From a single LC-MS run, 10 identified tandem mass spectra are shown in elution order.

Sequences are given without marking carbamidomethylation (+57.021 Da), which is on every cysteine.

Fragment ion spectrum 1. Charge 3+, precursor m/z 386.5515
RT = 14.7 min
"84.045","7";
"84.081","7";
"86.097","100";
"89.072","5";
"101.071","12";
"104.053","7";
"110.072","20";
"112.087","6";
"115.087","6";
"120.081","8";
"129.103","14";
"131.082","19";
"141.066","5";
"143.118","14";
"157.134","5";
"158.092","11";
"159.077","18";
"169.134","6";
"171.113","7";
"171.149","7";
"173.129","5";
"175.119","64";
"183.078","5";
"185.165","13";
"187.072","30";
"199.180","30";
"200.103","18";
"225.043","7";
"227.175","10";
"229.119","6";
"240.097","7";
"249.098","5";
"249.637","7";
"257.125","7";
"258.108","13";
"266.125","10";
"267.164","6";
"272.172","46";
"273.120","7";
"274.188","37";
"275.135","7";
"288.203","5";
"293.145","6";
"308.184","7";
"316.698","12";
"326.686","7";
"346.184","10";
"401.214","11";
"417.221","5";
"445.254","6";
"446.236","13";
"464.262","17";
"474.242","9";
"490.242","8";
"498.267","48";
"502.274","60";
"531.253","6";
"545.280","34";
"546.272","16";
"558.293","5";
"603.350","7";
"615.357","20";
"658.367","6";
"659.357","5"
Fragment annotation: 175.119: y1, 401.214: y3, 498.267: y4, 249.637: y4(2+), 464.262: b4, 158.092: y1-17, 171.149: a2, 84.045: immonium E-18, 101.071: immonium Q, 110.072: immonium H, 112.087: immonium R-17
Sequence: VVHQPVPPER (highly likely)
Chemical formula: C52H84N16O14 | Theoretical neutral mass: 1156.6353 Da | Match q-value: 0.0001 | Source protein: Glutamate--cysteine ligase EgtA (gshA, Q0RAS7) | Observed mass: 1156.633 Da

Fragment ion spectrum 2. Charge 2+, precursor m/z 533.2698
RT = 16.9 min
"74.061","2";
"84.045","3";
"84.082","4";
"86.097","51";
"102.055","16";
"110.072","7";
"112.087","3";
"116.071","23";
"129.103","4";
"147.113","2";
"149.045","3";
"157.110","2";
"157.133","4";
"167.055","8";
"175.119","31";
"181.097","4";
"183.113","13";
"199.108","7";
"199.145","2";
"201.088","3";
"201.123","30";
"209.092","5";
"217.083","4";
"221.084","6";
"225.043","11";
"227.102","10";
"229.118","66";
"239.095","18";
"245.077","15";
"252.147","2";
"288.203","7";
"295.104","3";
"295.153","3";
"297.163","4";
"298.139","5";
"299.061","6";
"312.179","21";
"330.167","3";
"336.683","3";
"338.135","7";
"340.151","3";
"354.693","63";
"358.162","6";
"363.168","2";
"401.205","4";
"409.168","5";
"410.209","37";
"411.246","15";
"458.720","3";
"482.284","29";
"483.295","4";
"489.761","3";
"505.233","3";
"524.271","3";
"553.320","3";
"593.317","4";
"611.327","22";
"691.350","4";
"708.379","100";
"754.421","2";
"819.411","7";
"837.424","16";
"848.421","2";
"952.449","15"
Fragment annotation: 175.119: y1, 312.179: y2, 411.246: y3, 482.284: y4, 611.327: y5, 708.379: y6, 354.693: y6(2+), 837.424: y7, 952.449: y8, 229.118: b2, 358.162: b3, 157.110: y1-18, 295.153: y2-17, 593.317: y5-18, 297.163: y5-18(2+), 691.350: y6-17, 819.411: y7-18, 410.209: y7-18(2+), 340.151: b3-18, 201.123: a2, 330.167: a3, 199.108: int. EP-28, 201.088: int. EA, 209.092: int. EP-18, 217.083: int. DE-28, 227.102: int. EP, 245.077: int. DE, 298.139: int. PEA, 84.045: immonium E-18, 86.097: immonium L/I, 102.055: immonium E, 110.072: immonium H, 112.087: immonium R-17
Sequence: LDEPEAVHR (almost certain)
Chemical formula: C45H72N14O16 | Theoretical neutral mass: 1064.5251 Da | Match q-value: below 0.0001 | Source protein: CHAD domain-containing protein (FRAAL0601, Q0RT28) | Observed mass: 1064.525 Da

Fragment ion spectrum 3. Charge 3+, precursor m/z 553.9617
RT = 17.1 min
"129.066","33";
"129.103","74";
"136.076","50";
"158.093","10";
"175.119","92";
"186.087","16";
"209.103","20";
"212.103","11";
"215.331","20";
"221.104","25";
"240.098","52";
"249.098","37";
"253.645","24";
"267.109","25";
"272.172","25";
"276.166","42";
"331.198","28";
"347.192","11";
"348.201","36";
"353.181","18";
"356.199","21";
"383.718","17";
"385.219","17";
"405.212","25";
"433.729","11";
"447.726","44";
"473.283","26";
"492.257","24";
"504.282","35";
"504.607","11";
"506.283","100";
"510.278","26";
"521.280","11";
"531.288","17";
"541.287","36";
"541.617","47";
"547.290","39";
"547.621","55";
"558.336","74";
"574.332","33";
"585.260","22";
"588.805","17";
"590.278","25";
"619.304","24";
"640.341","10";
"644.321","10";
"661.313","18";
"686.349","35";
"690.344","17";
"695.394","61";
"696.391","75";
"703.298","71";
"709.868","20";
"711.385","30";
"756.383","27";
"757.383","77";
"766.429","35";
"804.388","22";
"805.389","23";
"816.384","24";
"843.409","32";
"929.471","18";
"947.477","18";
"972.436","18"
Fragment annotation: 175.119: y1, 558.336: y5, 695.394: y6, 348.201: y6(2+), 766.429: y7, 383.718: y7(2+), 385.219: b3, 686.349: b6, 757.383: b7, 447.726: b8(2+), 158.093: y1-17, 947.477: b9-18
Sequence: RLDATEAHAHGLVNR (almost certain)
Chemical formula: C69H114N26O22 | Theoretical neutral mass: 1658.8601 Da | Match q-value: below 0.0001 | Source protein: enoyl-CoA hydratase (FRAAL4765, Q0RGI1) | Observed mass: 1658.863 Da
Probably mixed in: RESESGGLSSYPHPR, charge 3, m/z 553.60; its peaks: 272.172: y2, 506.283: y4, 703.298: b7, 756.383: y6, 816.384: b8, 843.409: y7

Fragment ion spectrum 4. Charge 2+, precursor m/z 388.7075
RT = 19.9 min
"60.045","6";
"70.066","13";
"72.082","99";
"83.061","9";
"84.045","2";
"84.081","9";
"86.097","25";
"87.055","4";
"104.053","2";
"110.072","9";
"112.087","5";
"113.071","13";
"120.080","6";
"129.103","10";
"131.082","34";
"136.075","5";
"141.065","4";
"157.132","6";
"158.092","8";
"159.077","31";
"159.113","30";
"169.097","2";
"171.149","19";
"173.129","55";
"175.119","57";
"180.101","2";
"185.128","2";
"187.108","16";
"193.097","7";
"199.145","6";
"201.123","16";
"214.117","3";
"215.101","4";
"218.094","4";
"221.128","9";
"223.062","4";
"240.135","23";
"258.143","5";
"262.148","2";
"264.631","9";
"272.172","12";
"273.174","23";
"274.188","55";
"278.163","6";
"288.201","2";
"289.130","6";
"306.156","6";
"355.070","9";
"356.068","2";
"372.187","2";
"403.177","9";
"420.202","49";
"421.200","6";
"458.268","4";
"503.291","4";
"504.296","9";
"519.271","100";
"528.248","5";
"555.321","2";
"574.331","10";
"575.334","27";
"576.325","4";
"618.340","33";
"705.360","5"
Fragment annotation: 175.119: y1, 306.156: y2, 420.202: y3, 519.271: y4, 618.340: y5, 159.077: b2, 258.143: b3, 158.092: y1-17, 289.130: y2-17, 403.177: y3-17, 141.065: b2-18, 240.135: b3-18, 131.082: a2, 159.113: int. SV-28, 169.097: int. SV-18, 171.149: int. VV-28, 187.108: int. SV, 199.145: int. VV, 214.117: int. VN, 60.045: immonium S, 72.082: immonium V, 87.055: immonium N, 104.053: immonium M, 112.087: immonium R-17
Sequence: ASVVNMR (almost certain)
Chemical formula: C31H57N11O10S | Theoretical neutral mass: 775.4011 Da | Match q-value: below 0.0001 | Source protein: Ribonuclease 3 (rnc, Q0RDN0) | Observed mass: 775.400 Da

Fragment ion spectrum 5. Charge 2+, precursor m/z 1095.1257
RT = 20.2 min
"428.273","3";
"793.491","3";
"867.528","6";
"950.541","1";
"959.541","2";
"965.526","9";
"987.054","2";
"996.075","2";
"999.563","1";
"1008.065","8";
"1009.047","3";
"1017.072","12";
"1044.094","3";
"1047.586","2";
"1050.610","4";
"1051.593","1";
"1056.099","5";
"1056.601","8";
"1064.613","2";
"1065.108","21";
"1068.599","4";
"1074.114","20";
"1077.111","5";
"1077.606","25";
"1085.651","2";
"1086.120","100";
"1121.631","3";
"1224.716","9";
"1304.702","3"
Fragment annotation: 428.273: y3, 1224.716: y10, 965.526: b9, 1121.631: b10, 959.541: b17(2+), 1008.065: b18(2+), 1050.610: y9-18, 1051.593: y9-17, 987.054: y17-17(2+), 950.541: b17-18(2+), 1086.120: p-18(2+)
Sequence: AQRPALRGDREVLVAERPR (highly likely)
Chemical formula: C92H161N35O27 | Theoretical neutral mass: 2188.2301 Da | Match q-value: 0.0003 | Source protein: Molecular chaperone Hsp18 (Small heat shock protein) (Hsp18, Q0RIJ5) | Observed mass: 2188.237 Da

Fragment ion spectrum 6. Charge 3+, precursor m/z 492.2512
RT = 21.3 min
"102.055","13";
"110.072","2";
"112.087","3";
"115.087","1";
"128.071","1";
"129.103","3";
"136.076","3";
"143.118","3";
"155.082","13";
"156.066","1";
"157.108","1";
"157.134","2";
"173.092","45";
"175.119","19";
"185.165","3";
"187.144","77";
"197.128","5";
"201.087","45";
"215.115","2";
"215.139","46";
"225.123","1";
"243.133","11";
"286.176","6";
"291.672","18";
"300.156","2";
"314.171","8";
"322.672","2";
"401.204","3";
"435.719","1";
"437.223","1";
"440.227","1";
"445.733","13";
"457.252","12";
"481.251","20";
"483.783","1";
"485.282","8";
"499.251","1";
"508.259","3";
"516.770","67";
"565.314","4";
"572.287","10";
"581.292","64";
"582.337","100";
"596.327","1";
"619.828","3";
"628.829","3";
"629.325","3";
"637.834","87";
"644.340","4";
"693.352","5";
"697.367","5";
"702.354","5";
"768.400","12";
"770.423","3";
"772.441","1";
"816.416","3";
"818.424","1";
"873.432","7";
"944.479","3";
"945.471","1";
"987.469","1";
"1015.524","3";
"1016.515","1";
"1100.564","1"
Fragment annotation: 175.119: y1, 457.252: y4, 445.733: y8(2+), 481.251: y9(2+), 516.770: y10(2+), 581.292: y11(2+), 637.834: y12(2+), 702.354: y13(2+), 201.087: b2, 314.171: b3, 157.108: y1-18, 440.227: y4-17, 596.327: y5-17, 816.416: y7-17, 873.432: y8-17, 437.223: y8-17(2+), 508.259: y10-17(2+), 572.287: y11-18(2+), 628.829: y12-18(2+), 629.325: y12-17(2+), 693.352: y13-18(2+), 173.092: a2, 286.176: a3, 225.123: int. EL-18, 243.133: int. EL, 102.055: immonium E, 112.087: immonium R-17, 136.076: immonium Y
Sequence: AELEAAGGYRPANR (almost certain)
Chemical formula: C62H99N21O21 | Theoretical neutral mass: 1473.7324 Da | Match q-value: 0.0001 | Source protein: Dihydroxy-acid dehydratase (ilvD, Q0RAS3) | Observed mass: 1473.732 Da
Probably mixed in: TLADPPAAAR, charge 2, m/z 491.77; its peaks: 215.139: b2, 401.204: b4, 485.282: y5, 582.337: y6, 697.367: y7, 768.400: y8

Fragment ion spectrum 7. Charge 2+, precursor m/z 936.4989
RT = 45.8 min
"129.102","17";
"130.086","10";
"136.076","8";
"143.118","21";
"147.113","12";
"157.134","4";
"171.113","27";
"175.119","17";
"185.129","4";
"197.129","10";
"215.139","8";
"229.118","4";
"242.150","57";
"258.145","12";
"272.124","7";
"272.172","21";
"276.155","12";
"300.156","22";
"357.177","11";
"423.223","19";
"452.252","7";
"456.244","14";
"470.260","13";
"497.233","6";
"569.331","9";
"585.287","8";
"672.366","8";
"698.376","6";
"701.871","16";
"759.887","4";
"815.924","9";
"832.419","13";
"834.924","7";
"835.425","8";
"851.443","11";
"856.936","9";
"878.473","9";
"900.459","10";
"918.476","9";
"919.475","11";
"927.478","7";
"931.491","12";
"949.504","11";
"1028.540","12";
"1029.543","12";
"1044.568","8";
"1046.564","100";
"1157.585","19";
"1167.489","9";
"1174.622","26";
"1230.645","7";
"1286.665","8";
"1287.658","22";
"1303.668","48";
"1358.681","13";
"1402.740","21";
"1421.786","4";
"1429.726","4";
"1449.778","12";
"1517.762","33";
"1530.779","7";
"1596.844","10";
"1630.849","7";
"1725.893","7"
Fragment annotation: 147.113: y1, 276.155: y2, 423.223: y3, 878.473: y7, 949.504: y8, 1046.564: y9, 1174.622: y10, 1303.668: y11, 1402.740: y12, 701.871: y12(2+), 1517.762: y13, 1630.849: y14, 815.924: y14(2+), 851.443: y15(2+), 171.113: b2, 242.150: b3, 470.260: b5, 569.331: b6, 698.376: b7, 1449.778: b14, 1596.844: b15, 1725.893: b16, 129.102: y1-18, 130.086: y1-17, 258.145: y2-18, 931.491: y8-18, 1028.540: y9-18, 1029.543: y9-17, 1157.585: y10-17, 452.252: b5-18, 143.118: a2, 157.134: int. IA-28, 185.129: int. IA, 229.118: int. LD, 300.156: int. ALD, 357.177: int. VEQ
Sequence: GIALDVEQPAGREIFEK (almost certain)
Chemical formula: C83H134N22O27 | Theoretical neutral mass: 1870.9789 Da | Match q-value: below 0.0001 | Source protein: Formyl-CoA transferase (FRAAL0382, Q0RTP0) | Observed mass: 1870.983 Da

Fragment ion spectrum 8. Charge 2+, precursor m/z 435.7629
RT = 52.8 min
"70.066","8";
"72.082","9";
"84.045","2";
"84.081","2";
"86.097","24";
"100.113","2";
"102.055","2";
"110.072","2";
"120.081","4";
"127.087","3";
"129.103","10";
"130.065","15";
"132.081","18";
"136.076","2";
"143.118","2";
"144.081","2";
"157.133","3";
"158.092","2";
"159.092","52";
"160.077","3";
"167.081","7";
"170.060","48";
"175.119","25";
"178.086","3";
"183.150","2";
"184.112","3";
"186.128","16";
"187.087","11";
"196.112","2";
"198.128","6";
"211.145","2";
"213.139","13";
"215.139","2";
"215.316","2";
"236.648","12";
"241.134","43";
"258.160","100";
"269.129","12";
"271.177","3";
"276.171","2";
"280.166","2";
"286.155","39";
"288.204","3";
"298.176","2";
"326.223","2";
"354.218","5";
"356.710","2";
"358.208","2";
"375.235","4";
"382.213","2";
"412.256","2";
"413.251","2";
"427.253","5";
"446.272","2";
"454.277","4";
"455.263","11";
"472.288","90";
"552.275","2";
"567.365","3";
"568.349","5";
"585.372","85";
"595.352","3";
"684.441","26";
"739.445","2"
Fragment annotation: 175.119: y1, 288.204: y2, 375.235: y3, 472.288: y4, 236.648: y4(2+), 585.372: y5, 684.441: y6, 286.155: b2, 158.092: y1-17, 271.177: y2-17, 358.208: y3-17, 454.277: y4-18, 455.263: y4-17, 567.365: y5-18, 568.349: y5-17, 258.160: a2, 427.253: p-17(2+), 183.150: int. LP-28, 211.145: int. LP, 280.166: int. LPS-18, 298.176: int. LPS, 70.066: immonium P, 72.082: immonium V, 86.097: immonium L/I, 159.092: immonium W
Sequence: WVLPSLR (almost certain)
Chemical formula: C42H67N11O9 | Theoretical neutral mass: 869.5123 Da | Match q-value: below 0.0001 | Source protein: Acyl-CoA dehydrogenase (FRAAL3976, Q0RIP9) | Observed mass: 869.511 Da

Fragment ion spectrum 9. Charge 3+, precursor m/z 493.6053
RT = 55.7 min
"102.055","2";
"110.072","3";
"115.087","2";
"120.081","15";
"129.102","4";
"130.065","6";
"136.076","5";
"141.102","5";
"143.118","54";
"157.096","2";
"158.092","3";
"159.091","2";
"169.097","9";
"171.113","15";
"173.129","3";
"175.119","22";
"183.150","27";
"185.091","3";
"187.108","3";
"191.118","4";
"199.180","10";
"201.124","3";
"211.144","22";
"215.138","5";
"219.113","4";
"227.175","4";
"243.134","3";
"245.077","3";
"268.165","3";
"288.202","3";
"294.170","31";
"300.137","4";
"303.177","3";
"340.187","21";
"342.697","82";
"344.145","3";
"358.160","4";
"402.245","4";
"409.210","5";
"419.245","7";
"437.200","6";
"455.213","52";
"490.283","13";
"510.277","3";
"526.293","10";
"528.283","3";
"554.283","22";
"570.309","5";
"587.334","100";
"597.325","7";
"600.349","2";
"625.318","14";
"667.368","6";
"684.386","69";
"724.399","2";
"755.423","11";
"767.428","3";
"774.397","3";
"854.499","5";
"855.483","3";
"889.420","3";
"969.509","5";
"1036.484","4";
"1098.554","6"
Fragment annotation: 175.119: y1, 288.202: y2, 419.245: y3, 490.283: y4, 587.334: y5, 294.170: y5(2+), 684.386: y6, 342.697: y6(2+), 755.423: y7, 854.499: y8, 969.509: y9, 1098.554: y10, 171.113: b2, 268.165: b3, 625.318: b6, 158.092: y1-17, 570.309: y5-17, 667.368: y6-17, 597.325: y11-18(2+), 143.118: a2, 141.102: int. AP-28, 169.097: int. AP, 183.150: int. LP-28, 211.144: int. LP, 215.138: int. LE-28, 243.134: int. LE, 245.077: int. ED, 300.137: int. PAM, 340.187: int. PLE, 344.145: int. EDV, 358.160: int. LED, 455.213: int. PLED, 510.277: int. PPAML, 554.283: int. PLEDV, 102.055: immonium E
Sequence: GLPLEDVAPPAMLR (almost certain)
Chemical formula: C66H111N17O19S | Theoretical neutral mass: 1477.7963 Da | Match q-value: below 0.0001 | Source protein: Small ribosomal subunit protein uS5 (rpsE, Q0RRQ4) | Observed mass: 1477.794 Da

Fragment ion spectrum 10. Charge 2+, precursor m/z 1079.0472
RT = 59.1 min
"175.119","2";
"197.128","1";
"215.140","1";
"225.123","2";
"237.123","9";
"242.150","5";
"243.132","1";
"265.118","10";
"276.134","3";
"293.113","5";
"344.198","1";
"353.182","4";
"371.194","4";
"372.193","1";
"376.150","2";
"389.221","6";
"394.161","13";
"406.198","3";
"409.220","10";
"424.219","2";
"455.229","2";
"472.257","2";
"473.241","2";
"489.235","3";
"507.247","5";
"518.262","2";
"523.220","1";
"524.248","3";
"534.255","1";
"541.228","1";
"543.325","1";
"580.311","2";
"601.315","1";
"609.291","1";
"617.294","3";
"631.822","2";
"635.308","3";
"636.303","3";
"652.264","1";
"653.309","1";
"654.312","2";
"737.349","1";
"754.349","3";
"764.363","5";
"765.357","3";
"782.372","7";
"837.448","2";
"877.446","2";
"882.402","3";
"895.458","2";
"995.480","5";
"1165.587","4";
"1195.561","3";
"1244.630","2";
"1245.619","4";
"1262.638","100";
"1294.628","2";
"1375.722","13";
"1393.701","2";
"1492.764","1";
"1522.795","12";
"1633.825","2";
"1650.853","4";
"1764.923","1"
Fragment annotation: 175.119: y1, 409.220: y3, 524.248: y4, 882.402: y7, 995.480: y8, 1165.587: y10, 1262.638: y11, 631.822: y11(2+), 1375.722: y12, 1522.795: y13, 1650.853: y14, 265.118: b2, 394.161: b3, 507.247: b4, 635.308: b5, 782.372: b6, 895.458: b7, 1244.630: y11-18, 1245.619: y11-17, 376.150: b3-18, 489.235: b4-18, 617.294: b5-18, 764.363: b6-18, 877.446: b7-18, 237.123: a2, 215.140: int. EL-28, 225.123: int. EL-18, 242.150: int. LQ, 243.132: int. EL, 276.134: int. QF, 293.113: int. YE, 353.182: int. ELQ-18, 371.194: int. ELQ, 389.221: int. LQF, 406.198: int. YEL, 518.262: int. ELQF, 534.255: int. YELQ
Sequence: TYELQFIPGLLQTEDYAR (almost certain)
Chemical formula: C99H149N23O31 | Theoretical neutral mass: 2156.0790 Da | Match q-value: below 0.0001 | Source protein: HTH cro/C1-type domain-containing protein (FRAAL5620, Q0RE59) | Observed mass: 2156.080 Da

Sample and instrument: The specimen is from Frankia alni ACN14a. Recorded for this sample: strain: ACN14a. The digestion used trypsin. Data were collected on Q Exactive.